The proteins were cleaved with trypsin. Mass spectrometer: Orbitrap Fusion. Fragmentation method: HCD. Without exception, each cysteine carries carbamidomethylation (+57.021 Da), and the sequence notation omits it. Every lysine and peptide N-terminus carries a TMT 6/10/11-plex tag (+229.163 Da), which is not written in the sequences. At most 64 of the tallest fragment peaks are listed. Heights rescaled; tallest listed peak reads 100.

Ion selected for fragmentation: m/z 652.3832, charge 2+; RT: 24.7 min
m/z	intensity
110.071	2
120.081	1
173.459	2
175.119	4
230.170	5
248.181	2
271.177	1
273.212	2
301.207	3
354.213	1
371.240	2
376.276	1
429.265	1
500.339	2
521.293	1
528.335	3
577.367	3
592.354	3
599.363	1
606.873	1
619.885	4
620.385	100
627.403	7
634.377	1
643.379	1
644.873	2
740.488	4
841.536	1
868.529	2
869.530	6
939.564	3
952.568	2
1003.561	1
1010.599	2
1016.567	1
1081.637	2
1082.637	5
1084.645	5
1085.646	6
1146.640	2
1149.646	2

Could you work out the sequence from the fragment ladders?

A neutral mass of 1302.752 Da follows from the precursor at m/z 652.3832 with charge 2+.

The b ladder begins at 1.007 (a proton) and is read from the N-terminus:
b1 301.207: +300.200 = A with the terminal +229.16
b? 429.265: +128.058 = maybe Q, or A + G; order not shown
b? 528.335: +99.070 = V
b? 627.403: +99.068 = V
b? 740.488: +113.085 = L/I
b? 869.530: +129.042 = E
b? 1016.567: +147.037 = M(+15.99)
Spacing between the final b ion and MH+ minus water: 269.18 = maybe L/I + R; order not shown

Together the steps give A[128.058 Da]VVLEM(+15.99)[269.18 Da], with each open stretch written as its mass. Each L may be isoleucine.

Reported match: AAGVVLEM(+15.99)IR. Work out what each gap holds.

128.058 = AG (calculated 128.059)
269.18 = IR (calculated 269.185)
Whole peptide: calculated 1302.753 Da, measured 1302.752.

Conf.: 99%
Peak annotations:
mz,ion
620.385,precursor-CH4SO++
627.403,b5
869.530,b7
230.170,cleaved tag
175.119,y1
740.488,b6
939.564,y9-CH4SO
301.207,b1
528.335,b4
952.568,b8-CH4SO
868.529,y8-CH4SO
371.240,y3-CH4SO
273.212,a1
500.339,a4
841.536,a7
429.265,b3
271.177,y2-NH3
1003.561,y9
643.379,precursor-H2O++
1016.567,b8